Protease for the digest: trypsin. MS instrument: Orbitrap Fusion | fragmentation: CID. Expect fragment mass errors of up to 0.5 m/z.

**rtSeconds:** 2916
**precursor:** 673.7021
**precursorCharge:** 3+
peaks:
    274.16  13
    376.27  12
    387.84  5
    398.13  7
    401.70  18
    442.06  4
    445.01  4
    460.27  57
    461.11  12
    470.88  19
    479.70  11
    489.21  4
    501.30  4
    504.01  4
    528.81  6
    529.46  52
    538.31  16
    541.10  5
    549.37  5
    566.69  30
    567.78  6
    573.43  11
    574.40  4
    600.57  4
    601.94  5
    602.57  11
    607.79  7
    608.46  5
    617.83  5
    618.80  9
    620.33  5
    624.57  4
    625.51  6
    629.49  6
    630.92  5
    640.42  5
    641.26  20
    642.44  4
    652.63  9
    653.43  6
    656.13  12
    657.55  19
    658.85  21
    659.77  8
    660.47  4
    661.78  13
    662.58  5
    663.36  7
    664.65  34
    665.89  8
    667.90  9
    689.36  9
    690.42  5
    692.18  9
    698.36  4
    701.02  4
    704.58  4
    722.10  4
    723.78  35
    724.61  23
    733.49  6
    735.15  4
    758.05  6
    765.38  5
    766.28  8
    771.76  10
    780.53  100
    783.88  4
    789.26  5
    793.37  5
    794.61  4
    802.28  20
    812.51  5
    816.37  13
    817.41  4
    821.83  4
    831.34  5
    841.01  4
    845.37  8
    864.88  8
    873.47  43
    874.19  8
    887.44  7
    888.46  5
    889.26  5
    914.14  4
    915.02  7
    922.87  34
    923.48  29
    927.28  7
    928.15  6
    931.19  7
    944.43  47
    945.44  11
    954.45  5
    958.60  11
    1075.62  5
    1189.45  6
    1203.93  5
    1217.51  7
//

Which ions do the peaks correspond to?
274.16 (y2+), 460.27 (y3+), 573.43 (y4+), 816.37 (y6+), 887.44 (y7+), 944.43 (y8+), 1217.51 (y11+), 689.36 (b4+), 802.28 (b5+), 401.70 (b5++), 1075.62 (b8+), 538.31 (b8++), 566.69 (b9++), 602.57 (b10++), 723.78 (b12++), 780.53 (b13++), 873.47 (b14++), 922.87 (b15++), 529.46 (b8-H2O++), 667.90 (p-H2O+++), 461.11 (y3+ iso1), 574.40 (y4+ iso1), 690.42 (b4+ iso1), 817.41 (y6+ iso1), 888.46 (y7+ iso1), 945.44 (y8+ iso1)

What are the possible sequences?
- [TMT6plex]-LSC[Carbamidomethyl]VISSVGANEIWVR	99%

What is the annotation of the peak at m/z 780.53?
m/z 780.53 corresponds to b13++, i.e. the first 13 residues (LSCVISSVGANEI), charge 2+.

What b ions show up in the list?
b4, b5, b8, b9, b10, b12, b13, b14 and b15.

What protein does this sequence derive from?
Sin3 histone deacetylase corepressor complex component SDS3 (SUDS3, Q9H7L9), residues 285 to 300.